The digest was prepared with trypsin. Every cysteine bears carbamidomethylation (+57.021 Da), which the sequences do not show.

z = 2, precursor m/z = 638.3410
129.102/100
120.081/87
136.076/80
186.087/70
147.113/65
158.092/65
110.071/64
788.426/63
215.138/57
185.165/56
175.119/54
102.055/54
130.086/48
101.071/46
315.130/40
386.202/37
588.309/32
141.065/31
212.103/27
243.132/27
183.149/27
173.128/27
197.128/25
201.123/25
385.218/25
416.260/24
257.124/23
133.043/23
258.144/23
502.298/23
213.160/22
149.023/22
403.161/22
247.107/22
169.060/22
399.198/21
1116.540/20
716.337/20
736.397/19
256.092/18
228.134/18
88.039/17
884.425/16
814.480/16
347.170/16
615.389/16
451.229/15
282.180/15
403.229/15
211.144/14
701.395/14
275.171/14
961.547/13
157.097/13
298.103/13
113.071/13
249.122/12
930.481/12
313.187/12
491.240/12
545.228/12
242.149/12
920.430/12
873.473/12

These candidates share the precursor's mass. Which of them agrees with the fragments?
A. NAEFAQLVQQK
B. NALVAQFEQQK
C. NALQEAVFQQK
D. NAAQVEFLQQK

A - NAEFAQLVQQK. How many b and y ions match? 8 for A, 4 for B, 4 for C and 5 for D.

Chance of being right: 99%
Explained peaks: {"imm(Q)": 101.07, "imm(E)": 102.06, "imm(F)": 120.08, "y1-H2O": 129.10, "y1-NH3": 130.09, "y1": 147.11, "a2": 158.09, "b2-NH3": 169.06, "b2": 186.09, "y2-NH3": 258.14, "y2": 275.17, "b3-NH3": 298.10, "int(AQL)": 313.19, "b3": 315.13, "int(FAQ)": 347.17, "y3-H2O": 385.22, "y3-NH3": 386.20, "y3": 403.23, "y4": 502.30, "y7": 814.48, "y8": 961.55}